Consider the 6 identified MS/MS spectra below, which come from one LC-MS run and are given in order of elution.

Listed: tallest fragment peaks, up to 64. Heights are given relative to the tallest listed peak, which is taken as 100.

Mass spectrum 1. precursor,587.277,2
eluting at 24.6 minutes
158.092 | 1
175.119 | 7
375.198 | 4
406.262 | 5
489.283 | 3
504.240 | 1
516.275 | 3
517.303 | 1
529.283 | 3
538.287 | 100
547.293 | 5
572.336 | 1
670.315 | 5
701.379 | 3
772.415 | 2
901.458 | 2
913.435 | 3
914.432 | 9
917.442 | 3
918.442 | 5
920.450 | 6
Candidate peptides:
1. [TMTpro]-TPS[Phospho]EAER: 95%
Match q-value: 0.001
Protein match: Numb-like protein (NUMBL, Q9Y6R0)
Residues: 409-415
Observed mass: 1172.539 Da
Residues whose order the peaks leave open: P2-S3, A5-E6
Fragment annotation: 538.287: parent-H3PO4^2+; 175.119: y1; 406.262: b1; 670.315: b3; 375.198: y3; 701.379: b4-H3PO4; 901.458: b6-H3PO4; 772.415: b5-H3PO4; 504.240: y4; 158.092: y1-NH3; 572.336: b3-H3PO4

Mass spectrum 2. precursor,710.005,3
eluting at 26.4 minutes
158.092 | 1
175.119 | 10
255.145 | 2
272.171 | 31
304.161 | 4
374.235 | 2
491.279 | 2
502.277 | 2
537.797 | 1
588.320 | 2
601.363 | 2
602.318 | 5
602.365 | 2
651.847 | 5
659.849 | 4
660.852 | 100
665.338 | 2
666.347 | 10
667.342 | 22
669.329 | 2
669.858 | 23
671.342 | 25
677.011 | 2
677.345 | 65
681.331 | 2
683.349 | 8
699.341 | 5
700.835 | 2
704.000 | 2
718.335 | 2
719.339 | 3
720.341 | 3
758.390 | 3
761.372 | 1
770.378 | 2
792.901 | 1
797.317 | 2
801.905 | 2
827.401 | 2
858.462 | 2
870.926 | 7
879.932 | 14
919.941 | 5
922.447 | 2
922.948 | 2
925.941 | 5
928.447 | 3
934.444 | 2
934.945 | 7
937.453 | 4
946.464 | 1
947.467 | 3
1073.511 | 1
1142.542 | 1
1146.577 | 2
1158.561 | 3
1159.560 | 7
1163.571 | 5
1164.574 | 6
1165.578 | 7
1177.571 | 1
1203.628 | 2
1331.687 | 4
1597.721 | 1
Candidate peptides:
1. [TMTpro]-ADREVQAEQPSSSS[Phospho]PR: 85%
2. [TMTpro]-ADREVQAEQPSS[Phospho]SSPR: 5%
Same sequence; the site is what is uncertain.
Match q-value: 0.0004
Protein match: RNA-binding motif protein, X-linked 2 (RBMX2, Q9Y388)
Residues: 175-190
Observed mass: 2126.993 Da
Residues whose order the peaks leave open: A1-D2, R3-Q6, P10-S11, S13-S14
Fragment annotation (top candidate): 677.345: parent-H3PO4^3+; 272.171: y2; 879.932: b14-H3PO4^2+; 175.119: y1; 666.347: b9^2+; 602.318: b8^2+; 699.341: y7-H3PO4; 1331.687: b9; 758.390: b11^2+; 1203.628: b8; 801.905: b12^2+; 255.145: y2-NH3; 858.462: b5-NH3; 704.000: parent-H2O^3+; 797.317: y7; 770.378: y14-H3PO4^2+; 491.279: b2; 827.401: y8-H3PO4; 502.277: b6^2+; 792.901: b12-H2O^2+; 158.092: y1-NH3; 537.797: b7^2+

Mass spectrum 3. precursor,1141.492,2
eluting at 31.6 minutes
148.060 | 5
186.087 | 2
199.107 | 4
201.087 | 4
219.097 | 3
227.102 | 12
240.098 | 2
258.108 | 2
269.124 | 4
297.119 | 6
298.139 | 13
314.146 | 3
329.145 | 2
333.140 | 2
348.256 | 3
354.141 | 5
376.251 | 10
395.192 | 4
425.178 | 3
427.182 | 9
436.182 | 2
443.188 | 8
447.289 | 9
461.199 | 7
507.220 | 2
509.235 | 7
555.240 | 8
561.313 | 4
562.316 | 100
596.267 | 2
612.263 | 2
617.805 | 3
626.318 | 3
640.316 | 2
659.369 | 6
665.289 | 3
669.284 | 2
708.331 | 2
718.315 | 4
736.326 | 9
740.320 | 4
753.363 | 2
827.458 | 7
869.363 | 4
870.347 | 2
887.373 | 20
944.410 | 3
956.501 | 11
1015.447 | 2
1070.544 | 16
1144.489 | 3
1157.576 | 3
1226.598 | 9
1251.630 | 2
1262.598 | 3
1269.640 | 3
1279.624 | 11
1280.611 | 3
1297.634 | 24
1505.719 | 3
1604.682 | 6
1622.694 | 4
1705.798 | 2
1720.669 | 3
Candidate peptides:
1. [TMTpro]-AADPPAENSS[Phospho]APEAEQGGAE: 95%
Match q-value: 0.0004
Protein match: Y-box-binding protein 1 (YBX1, P67809)
Residues: 305-324
Observed mass: 2280.969 Da
Residues whose order the peaks leave open: P5-A6, S10-A11, P12-E15
Fragment annotation: 562.316: b3; 1297.634: b11-H3PO4; 887.373: y9; 1070.544: b8; 298.139: internal PAE; 227.102: internal PE; 956.501: b7; 376.251: b1; 447.289: b2; 427.182: internal PEAE; 1226.598: b10-H3PO4; 555.240: internal PEAEQ; 443.188: y5-H2O; 827.458: b6; 509.235: internal PPAEN; 461.199: y5; 1604.682: b13-NH3; 659.369: b4; 148.060: y1; 1622.694: y17-H3PO4; 199.107: internal PE-CO; 395.192: internal PPAE; 201.087: y2-H2O; 869.363: y9-H2O; 1157.576: b9; 219.097: y2; 1720.669: y17; 314.146: internal QGGA; 348.256: a1; 258.108: y3-H2O; 612.263: internal PEAEQG; 333.140: y4; 870.347: y9-NH3; 186.087: internal QG; 329.145: internal AEQ; 596.267: internal PPAENS

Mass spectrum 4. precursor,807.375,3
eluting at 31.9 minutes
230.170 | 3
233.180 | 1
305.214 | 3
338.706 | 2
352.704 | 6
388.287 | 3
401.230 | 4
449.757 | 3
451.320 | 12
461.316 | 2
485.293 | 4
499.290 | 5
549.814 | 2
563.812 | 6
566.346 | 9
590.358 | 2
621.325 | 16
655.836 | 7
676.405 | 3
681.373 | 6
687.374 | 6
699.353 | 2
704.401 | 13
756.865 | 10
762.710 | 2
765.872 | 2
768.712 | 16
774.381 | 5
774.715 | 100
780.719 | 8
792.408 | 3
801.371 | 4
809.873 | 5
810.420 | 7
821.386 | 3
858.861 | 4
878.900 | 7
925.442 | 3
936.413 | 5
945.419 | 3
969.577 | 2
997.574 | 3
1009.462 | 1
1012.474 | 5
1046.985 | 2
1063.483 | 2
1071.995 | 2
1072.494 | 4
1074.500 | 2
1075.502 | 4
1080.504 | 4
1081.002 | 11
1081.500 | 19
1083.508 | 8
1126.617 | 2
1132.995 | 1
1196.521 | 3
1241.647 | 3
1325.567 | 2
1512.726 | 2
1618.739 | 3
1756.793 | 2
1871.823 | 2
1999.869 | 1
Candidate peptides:
1. [TMTpro]-RENPPVEDS[Phospho]SDEDDK[TMTpro]: 98%
Protein match: Dolichyl-diphosphooligosaccharide--protein glycosyltransferase subunit STT3B (STT3B, Q8TCJ2)
Residues: 490-504
Observed mass: 2419.103 Da
Residues whose order the peaks leave open: none
Fragment annotation: 774.715: parent-H3PO4^3+; 1081.500: y7-H3PO4; 621.325: b8^2+; 704.401: b3; 451.320: y1; 756.865: b11-H3PO4^2+; 566.346: y2; 655.836: b9-H3PO4^2+; 810.420: y4; 878.900: b13-H3PO4^2+; 681.373: y3; 687.374: b3-NH3; 352.704: b3^2+; 563.812: b7^2+; 809.873: y12-H3PO4^2+; 936.413: b14-H3PO4^2+; 1012.474: y6; 499.290: b6^2+; 858.861: y12^2+; 801.371: parent-H2O^3+; 401.230: b4^2+; 1241.647: b8; 925.442: y5; 1196.521: y8-H3PO4; 1618.739: y12-H3PO4; 305.214: cleaved tag; 792.408: y4-H2O; 821.386: b12-H3PO4^2+; 449.757: b5^2+; 997.574: b6; 676.405: a3; 1512.726: b11-H3PO4; 1126.617: b7; 969.577: a6; 699.353: b10-H3PO4^2+; 1325.567: y9-H3PO4; 590.358: b2; 461.316: b1; 1871.823: b14-H3PO4; 1756.793: b13-H3PO4

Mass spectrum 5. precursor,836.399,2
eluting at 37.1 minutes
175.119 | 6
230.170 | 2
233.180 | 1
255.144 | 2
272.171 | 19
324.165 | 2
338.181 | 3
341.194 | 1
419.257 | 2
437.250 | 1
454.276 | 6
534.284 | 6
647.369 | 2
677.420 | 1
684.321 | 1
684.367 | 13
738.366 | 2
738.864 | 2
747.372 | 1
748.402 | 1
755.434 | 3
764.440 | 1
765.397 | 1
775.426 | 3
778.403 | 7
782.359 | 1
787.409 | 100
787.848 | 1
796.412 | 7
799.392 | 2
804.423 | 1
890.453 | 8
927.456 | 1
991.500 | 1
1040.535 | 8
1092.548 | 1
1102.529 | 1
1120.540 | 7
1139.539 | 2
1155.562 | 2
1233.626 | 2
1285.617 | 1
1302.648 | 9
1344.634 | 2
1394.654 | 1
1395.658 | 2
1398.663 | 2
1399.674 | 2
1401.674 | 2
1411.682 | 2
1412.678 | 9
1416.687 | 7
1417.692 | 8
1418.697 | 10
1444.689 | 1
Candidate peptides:
1. [TMTpro]-NDLQDTEIS[Phospho]PR: 99%
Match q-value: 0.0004
Protein match: E3 ubiquitin-protein ligase RAD18 (RAD18, Q9NS91)
Residues: 463-473
Observed mass: 1670.783 Da
Residues whose order the peaks leave open: none
Fragment annotation: 787.409: parent-H3PO4^2+; 272.171: y2; 684.367: y6-H3PO4; 1302.648: b9-H3PO4; 890.453: b5; 1040.535: y9-H3PO4; 1120.540: b7; 534.284: b2; 175.119: y1; 454.276: y4-H3PO4; 775.426: b4; 419.257: b1; 1155.562: y10-H3PO4; 255.144: y2-NH3; 799.392: y7-H3PO4; 1233.626: b8; 647.369: b3; 991.500: b6; 927.456: y8-H3PO4; 1092.548: a7; 1102.529: b7-H2O; 341.194: y3-H3PO4

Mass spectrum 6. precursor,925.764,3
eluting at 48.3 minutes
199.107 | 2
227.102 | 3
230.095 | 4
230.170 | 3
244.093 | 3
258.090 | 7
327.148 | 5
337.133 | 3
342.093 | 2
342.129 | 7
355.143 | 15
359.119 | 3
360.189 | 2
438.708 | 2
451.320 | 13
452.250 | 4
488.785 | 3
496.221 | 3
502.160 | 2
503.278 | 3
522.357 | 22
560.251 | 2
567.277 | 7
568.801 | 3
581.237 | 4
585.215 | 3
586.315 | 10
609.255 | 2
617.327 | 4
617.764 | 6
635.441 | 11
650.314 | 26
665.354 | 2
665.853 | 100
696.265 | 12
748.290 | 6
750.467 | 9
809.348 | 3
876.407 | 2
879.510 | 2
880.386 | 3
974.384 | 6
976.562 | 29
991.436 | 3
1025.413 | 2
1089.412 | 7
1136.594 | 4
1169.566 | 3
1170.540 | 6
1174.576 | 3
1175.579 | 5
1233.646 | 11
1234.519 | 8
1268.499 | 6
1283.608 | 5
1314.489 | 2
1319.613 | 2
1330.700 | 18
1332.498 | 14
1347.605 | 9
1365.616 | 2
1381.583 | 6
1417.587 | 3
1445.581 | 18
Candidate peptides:
1. [TMTpro]-M[Oxidation]DT[Phospho]PEDQDLPPC[Carbamidomethyl]PEDIAK[TMTpro]: 99%
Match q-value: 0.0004
Protein match: Cip1-interacting zinc finger protein (CIZ1, Q9ULV3)
Residues: 223-240
Observed mass: 2774.270 Da
Residues whose order the peaks leave open: P4-E5, Q7-D8
Fragment annotation: 665.853: y9^2+; 976.562: y6; 650.314: b3-H3PO4; 522.357: y2; 1445.581: b9; 1330.700: y9; 355.143: internal PPC[Carbamidomethyl]; 1332.498: b8; 451.320: y1; 696.265: internal PPC[Carbamidomethyl]PED; 1233.646: y8; 635.441: y3; 1347.605: b9-H3PO4; 750.467: y4; 1234.519: b8-H3PO4; 342.129: internal PED; 258.090: internal PC[Carbamidomethyl]; 567.277: b2; 1089.412: b6; 974.384: b5; 1381.583: b9-CH4SO; 748.290: b3; 1268.499: b8-CH4SO; 1136.594: y7; 452.250: b1; 617.327: y8^2+; 230.095: internal PC[Carbamidomethyl]-CO; 581.237: internal PPC[Carbamidomethyl]PE; 227.102: internal PE; 503.278: b2-CH4SO; 1417.587: a9; 359.119: internal DQD; 585.215: internal PEDQD; 488.785: y6^2+; 244.093: internal DQ; 991.436: b6-H3PO4; 568.801: y7^2+; 1314.489: b8-H2O; 876.407: b5-H3PO4; 199.107: internal PE-CO; 1025.413: b6-CH4SO; 502.160: internal C[Carbamidomethyl]PED; 879.510: y5

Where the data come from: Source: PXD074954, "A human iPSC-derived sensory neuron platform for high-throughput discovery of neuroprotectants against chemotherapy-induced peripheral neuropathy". Sample species: Homo sapiens. Sample details: run type: fraction series; extract: Fe-NTA phosphopeptide enrichment; fraction: 17. Protease used: trypsin. Mass spectrometer Orbitrap Ascend, fragmentation HCD.